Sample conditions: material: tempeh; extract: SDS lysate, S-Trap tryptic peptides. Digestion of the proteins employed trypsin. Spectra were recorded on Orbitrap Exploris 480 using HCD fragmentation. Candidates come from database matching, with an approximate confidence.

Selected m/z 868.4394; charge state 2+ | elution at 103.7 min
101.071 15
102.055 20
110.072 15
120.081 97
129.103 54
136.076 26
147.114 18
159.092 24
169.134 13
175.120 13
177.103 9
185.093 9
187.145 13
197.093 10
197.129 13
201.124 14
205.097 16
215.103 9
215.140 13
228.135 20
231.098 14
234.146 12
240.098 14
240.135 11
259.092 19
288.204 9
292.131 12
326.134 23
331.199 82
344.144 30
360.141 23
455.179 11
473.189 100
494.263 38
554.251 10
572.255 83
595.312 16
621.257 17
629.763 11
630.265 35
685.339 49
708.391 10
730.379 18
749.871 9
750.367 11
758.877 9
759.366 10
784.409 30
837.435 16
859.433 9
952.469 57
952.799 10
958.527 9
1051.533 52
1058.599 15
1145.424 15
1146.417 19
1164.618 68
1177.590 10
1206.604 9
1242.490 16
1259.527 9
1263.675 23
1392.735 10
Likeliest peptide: (ac)-ATEEVLVDEITYPSK
Probability: 99%
Mods: acetylation on the N-terminus | Calculated monoisotopic mass: 1734.8564 Da | Error: +4.5 ppm | Matched intensity: 65% | Backbone bonds with an ion: 13 of 14 | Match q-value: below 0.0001 | Observed mass: 1734.864 Da
Labelled peaks:
101.071 15 unassigned
102.055 20 Imm-E
110.072 15 unassigned
120.081 97 unassigned
129.103 54 y1-H2O+
136.076 26 Imm-Y
147.114 18 y1+
159.092 24 unassigned
169.134 13 unassigned
175.120 13 unassigned
177.103 9 unassigned
185.093 9 int. PS
187.145 13 int. IT-CO
197.093 10 b2-H2O+
197.129 13 int. IT-H2O
201.124 14 unassigned
205.097 16 unassigned
215.103 9 b2+
215.140 13 int. IT
228.135 20 unassigned
231.098 14 int. TE
234.146 12 y2+
240.098 14 unassigned
240.135 11 unassigned
259.092 19 int. EE
288.204 9 unassigned
292.131 12 unassigned
326.134 23 b3-H2O+
331.199 82 y3+
344.144 30 b3+
360.141 23 int. TEE
455.179 11 b4-H2O+
473.189 100 b4+
494.263 38 y4+
554.251 10 b5-H2O+
572.255 83 b5+
595.312 16 y5+
621.257 17 unassigned
629.763 11 unassigned
630.265 35 unassigned
685.339 49 b6+
708.391 10 y6+
730.379 18 unassigned
749.871 9 unassigned
750.367 11 unassigned
758.877 9 unassigned
759.366 10 unassigned
784.409 30 b7+
837.435 16 y7+
859.433 9 parent-H2O++
952.469 57 y8+
952.799 10 unassigned
958.527 9 unassigned
1051.533 52 y9+
1058.599 15 unassigned
1145.424 15 unassigned
1146.417 19 unassigned
1164.618 68 y10+
1177.590 10 unassigned
1206.604 9 unassigned
1242.490 16 unassigned
1259.527 9 unassigned
1263.675 23 y11+
1392.735 10 y12+